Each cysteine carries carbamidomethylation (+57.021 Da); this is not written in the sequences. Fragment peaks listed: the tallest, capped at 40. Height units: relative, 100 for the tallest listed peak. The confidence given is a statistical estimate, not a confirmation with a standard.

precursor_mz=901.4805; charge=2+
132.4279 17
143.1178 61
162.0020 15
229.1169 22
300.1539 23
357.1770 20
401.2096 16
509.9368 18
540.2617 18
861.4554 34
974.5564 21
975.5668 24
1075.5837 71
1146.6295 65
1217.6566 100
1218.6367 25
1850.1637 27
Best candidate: LDAEGVAATIVDASSAIAK
Assignment confidence: strong, 90%
Not ruled out: -
Modifications: none; Calculated monoisotopic mass: 1800.9469 Da; Error: -0.3 ppm; Matched intensity: 66%; Cleavages seen: 7 of 18; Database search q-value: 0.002; From protein: Talin-A (talA, P0CE95); Observed mass: 1800.946 Da; Order not fixed by the main ion series: L1-D2, E4-V6, V11-K19
Explained peaks:
b2 229.1169
b3 300.1539
int AEGV 357.1770
y9 861.4554
y10 974.5564
y10 isotope 975.5668
y11 1075.5837
y12 1146.6295
y13 1217.6566

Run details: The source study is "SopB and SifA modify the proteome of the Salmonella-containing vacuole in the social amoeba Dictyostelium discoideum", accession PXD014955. Species listed for the study: Dictyostelium discoideum and Salmonella enterica subsp. enterica serovar Typhimurium str. 14028S. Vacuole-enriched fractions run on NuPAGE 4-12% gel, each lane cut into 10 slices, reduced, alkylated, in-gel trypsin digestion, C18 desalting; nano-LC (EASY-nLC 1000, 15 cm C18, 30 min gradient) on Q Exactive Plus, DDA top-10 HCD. Experimental condition: fraction: gel slice 1. Digested with trypsin. For these spectra the fragmentation method was HCD.